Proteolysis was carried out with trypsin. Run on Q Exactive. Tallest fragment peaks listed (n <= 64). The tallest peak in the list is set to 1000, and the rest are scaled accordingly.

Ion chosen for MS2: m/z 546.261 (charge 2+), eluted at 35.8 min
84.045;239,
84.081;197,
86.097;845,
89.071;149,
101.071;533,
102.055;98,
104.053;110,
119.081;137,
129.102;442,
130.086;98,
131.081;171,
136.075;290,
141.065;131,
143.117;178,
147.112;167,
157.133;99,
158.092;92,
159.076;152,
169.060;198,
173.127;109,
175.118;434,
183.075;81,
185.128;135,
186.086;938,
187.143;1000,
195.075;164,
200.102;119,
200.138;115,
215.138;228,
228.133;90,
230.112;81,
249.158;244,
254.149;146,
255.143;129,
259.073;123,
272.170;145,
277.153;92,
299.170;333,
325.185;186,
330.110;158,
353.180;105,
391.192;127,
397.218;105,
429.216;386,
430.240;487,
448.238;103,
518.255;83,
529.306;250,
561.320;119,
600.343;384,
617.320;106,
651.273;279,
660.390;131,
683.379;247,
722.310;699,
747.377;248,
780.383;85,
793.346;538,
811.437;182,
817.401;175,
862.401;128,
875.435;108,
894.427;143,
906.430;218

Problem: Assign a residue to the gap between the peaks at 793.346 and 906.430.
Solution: It works out to 113.084, which fits leucine or isoleucine (L/I) (residue mass 113.084).

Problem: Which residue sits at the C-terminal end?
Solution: It is arginine (R).

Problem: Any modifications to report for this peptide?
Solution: No, none.

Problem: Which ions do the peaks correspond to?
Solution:
175.118 → y(1)
391.192 → y(3)
651.273 → y(5)
722.310 → y(6)
793.346 → y(7)
906.430 → y(8)
186.086 → b(2)
299.170 → b(3)
169.060 → b(2)-NH3
353.180 → b(4)-NH3
158.092 → a(2)
84.045 → Imm-E-H2O
86.097 → Imm-L/I
102.055 → Imm-E
104.053 → Imm-M

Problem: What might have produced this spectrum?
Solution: ANLAAMESER
Estimated confidence: very strong, 99%
Likely co-fragmented peptide: TLQM(ox)AVSAPR (2+), giving b(2) 215.138, y(2) 272.170, y(4) 430.240, y(5) 529.306, y(6) 600.343, y(7) 747.377, y(8) 875.435